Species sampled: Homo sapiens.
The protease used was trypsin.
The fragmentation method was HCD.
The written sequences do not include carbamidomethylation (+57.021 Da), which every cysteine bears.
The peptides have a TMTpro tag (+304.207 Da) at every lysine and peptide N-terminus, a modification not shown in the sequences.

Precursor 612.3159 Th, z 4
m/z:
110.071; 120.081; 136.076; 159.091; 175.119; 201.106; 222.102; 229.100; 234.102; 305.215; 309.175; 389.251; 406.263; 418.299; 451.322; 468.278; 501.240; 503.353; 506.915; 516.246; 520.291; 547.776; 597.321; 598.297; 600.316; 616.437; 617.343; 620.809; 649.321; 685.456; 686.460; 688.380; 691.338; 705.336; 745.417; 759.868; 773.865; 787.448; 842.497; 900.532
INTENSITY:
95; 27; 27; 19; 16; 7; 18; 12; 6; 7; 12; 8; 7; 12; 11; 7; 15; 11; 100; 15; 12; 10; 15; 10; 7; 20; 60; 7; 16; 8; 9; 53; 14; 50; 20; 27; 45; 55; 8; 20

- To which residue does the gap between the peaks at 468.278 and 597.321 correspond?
  Peak-to-peak difference 129.043; matches glutamate (E), residue mass 129.043.

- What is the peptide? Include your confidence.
  YEPERDEWHLVAPMLTR - 0.90

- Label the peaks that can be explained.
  {"Imm-H": 110.071, "Imm-Y": 136.076, "Imm-W": 159.091, "y1": 175.119, "int PM-CO": 201.106, "int PM": 229.100, "tag ion": 305.215, "y5²⁺": 309.175, "y3": 389.251, "b1": 468.278, "b9³⁺": 516.246, "y4": 520.291, "b6²⁺": 547.776, "b2": 597.321, "y5-NH3": 600.316, "y5": 617.343, "y6": 688.380, "b8²⁺": 705.336, "b9²⁺": 773.865, "y7": 787.448, "y8": 900.532}

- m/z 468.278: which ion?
  Ion b1 is the peak at m/z 468.278: the first residue (Y), charge 1+.

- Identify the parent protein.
  Kelch-like ECH-associated protein 1 (KEAP1, Q14145), residues 443 to 459.